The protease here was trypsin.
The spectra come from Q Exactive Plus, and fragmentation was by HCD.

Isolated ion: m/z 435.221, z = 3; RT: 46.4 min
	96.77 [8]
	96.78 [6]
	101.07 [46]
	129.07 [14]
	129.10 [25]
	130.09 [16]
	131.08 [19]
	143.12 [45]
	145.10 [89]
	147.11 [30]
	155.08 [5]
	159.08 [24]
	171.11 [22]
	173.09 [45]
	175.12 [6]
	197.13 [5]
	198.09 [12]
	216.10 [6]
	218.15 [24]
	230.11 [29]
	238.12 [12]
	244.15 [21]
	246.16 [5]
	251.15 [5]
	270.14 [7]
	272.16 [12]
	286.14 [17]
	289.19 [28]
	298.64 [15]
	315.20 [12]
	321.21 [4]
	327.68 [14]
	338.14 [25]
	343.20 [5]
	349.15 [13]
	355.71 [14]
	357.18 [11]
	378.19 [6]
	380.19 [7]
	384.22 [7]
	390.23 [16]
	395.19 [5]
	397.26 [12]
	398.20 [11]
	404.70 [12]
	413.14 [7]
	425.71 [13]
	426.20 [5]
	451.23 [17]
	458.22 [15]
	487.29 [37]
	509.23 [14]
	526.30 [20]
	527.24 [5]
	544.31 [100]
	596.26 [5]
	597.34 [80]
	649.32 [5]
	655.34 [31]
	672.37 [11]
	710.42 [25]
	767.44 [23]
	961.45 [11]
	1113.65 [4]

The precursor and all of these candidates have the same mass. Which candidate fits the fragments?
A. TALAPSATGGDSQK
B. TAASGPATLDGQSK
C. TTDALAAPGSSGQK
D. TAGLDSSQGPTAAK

Choice D (TAGLDSSQGPTAAK). The counts of b and y ions that match are 2 for A, 2 for B, 1 for C and 14 for D.

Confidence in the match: near certain
Ion assignments: y6 544.31; y3²⁺ 145.10; Q immonium 101.07; b2 173.09; int GL-CO 143.12; y5 487.29; y7-NH3 655.34; y1 147.11; b3 230.11; y3 289.19; y1-H2O 129.10; y2 218.15; int GL 171.11; y5²⁺ 244.15; y6-H2O 526.30; int GLD 286.14; y1-NH3 130.09; y4 390.23; b5 458.22; y7-H2O²⁺ 327.68; int AG 129.07; a4 315.20; int SQ-H2O 198.09; y3-NH3 272.16; y7 672.37; int AGLD 357.18; y10 961.45; int PTA 270.14; int SQ 216.10; b2-H2O 155.08; b6-H2O 527.24; b4 343.20